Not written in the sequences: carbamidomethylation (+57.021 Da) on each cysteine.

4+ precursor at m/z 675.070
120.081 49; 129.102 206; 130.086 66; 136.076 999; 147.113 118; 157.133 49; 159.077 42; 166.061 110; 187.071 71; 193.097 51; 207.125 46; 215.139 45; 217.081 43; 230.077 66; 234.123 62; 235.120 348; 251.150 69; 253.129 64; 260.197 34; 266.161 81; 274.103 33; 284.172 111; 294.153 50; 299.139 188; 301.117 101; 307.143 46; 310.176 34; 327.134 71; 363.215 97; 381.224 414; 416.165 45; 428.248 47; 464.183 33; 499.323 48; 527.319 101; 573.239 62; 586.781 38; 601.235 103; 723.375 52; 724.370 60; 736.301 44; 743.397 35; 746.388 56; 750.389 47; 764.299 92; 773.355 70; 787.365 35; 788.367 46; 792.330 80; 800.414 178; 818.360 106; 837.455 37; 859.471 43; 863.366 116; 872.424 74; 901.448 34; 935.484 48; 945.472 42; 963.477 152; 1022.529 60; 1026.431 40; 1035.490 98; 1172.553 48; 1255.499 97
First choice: KIDAVTDGYVGGDAYHYVYNDPHK
Estimated confidence: firm
Competing matches: nothing close
Formula: C122H173N31O39; Calculated monoisotopic mass: 2696.2507 Da; Share of listed intensity explained: 63%; Bond coverage: 13 of 23; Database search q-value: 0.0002; From protein: Sulfatase-modifying factor enzyme-like domain-containing protein (TDE_2714, Q73J62); Organism: Treponema denticola; Observed mass: 2696.251 Da; Order not shown by the fragments: K1-A4, T6-D7, G11-Y15, Y19-D21
Peak assignments:
120.081 49 (unknown); 129.102 206 (y1-H2O); 130.086 66 (y1-NH3); 136.076 999 (imm. Y); 147.113 118 (y1); 157.133 49 (unknown); 159.077 42 (int. DA-CO); 166.061 110 (unknown); 187.071 71 (int. DA); 193.097 51 (unknown); 207.125 46 (int. PH-CO); 215.139 45 (unknown); 217.081 43 (int. TD); 230.077 66 (int. ND); 234.123 62 (unknown); 235.120 348 (int. PH); 251.150 69 (unknown); 253.129 64 (unknown); 260.197 34 (unknown); 266.161 81 (y2-H2O); 274.103 33 (int. TDG); 284.172 111 (y2); 294.153 50 (unknown); 299.139 188 (unknown); 301.117 101 (unknown); 307.143 46 (unknown); 310.176 34 (unknown); 327.134 71 (unknown); 363.215 97 (y3-H2O); 381.224 414 (y3); 416.165 45 (unknown); 428.248 47 (b4); 464.183 33 (unknown); 499.323 48 (a5); 527.319 101 (b5); 573.239 62 (unknown); 586.781 38 (y9^2); 601.235 103 (unknown); 723.375 52 (unknown); 724.370 60 (unknown); 736.301 44 (unknown); 743.397 35 (b7); 746.388 56 (unknown); 750.389 47 (unknown); 764.299 92 (unknown); 773.355 70 (y6); 787.365 35 (unknown); 788.367 46 (unknown); 792.330 80 (unknown); 800.414 178 (b8); 818.360 106 (y14^2); 837.455 37 (unknown); 859.471 43 (unknown); 863.366 116 (unknown); 872.424 74 (y7); 901.448 34 (unknown); 935.484 48 (a9); 945.472 42 (b9-H2O); 963.477 152 (b9); 1022.529 60 (unknown); 1026.431 40 (unknown); 1035.490 98 (y8); 1172.553 48 (y9); 1255.499 97 (unknown)

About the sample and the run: Species sampled: Treponema denticola ATCC 35405. Label-free proteomics of Treponema denticola outer membrane vesicles and cellular fractions to localise outer membrane proteins and lipoproteins. Whole cell samples are compared with other fractions across replicates. The proteins underwent trypsin digestion. Instrument of acquisition: Q Exactive.